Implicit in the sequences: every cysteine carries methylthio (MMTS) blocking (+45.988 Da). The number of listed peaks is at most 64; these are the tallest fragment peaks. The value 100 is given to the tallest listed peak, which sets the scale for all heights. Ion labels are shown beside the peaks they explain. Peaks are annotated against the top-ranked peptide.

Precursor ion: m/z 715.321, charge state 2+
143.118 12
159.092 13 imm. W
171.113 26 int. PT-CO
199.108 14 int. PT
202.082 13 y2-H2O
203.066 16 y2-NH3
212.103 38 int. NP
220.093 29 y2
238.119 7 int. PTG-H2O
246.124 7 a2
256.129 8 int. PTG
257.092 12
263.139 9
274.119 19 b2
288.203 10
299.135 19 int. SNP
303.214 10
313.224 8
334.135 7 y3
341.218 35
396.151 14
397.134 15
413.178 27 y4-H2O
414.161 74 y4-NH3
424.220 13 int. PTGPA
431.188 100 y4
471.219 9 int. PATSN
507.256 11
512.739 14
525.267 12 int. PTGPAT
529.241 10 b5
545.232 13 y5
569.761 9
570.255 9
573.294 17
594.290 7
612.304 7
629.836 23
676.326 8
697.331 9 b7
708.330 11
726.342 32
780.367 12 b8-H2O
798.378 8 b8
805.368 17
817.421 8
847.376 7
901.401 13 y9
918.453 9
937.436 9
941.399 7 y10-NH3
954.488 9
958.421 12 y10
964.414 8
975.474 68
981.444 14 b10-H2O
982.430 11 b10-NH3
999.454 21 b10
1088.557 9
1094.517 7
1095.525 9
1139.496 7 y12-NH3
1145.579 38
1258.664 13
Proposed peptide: WSPTGPATSNPNSN
Probability: 99%
Elemental formula: C60H88N18O23; Cleavages seen: 9 of 13; Protein match: F-box-like/WD repeat-containing protein TBL1X (Tbl1x, Q9QXE7); Residues: 412-425; Precursor neutral mass: 1428.627 Da; Termini: one end was not made by the enzyme; Stretches of unproven order: W1-S2, P3-T4, P6-A7, S13-N14

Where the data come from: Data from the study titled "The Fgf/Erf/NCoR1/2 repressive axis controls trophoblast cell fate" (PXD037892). Organism(s): Mus musculus. Recorded for this sample: strain: TSGFP trophoblast stem cell line; material: trophoblast stem cells; genotype: Tbl1x-3xFlag overexpression; treatment: PD0325901; dose: 3 µM; extract: anti-FLAG co-immunoprecipitation of nuclear extract, on-bead digest; method: Orbitrap Fusion Lumos. The protein sample was treated with trypsin for digestion. The technique used to fragment the peptides was HCD.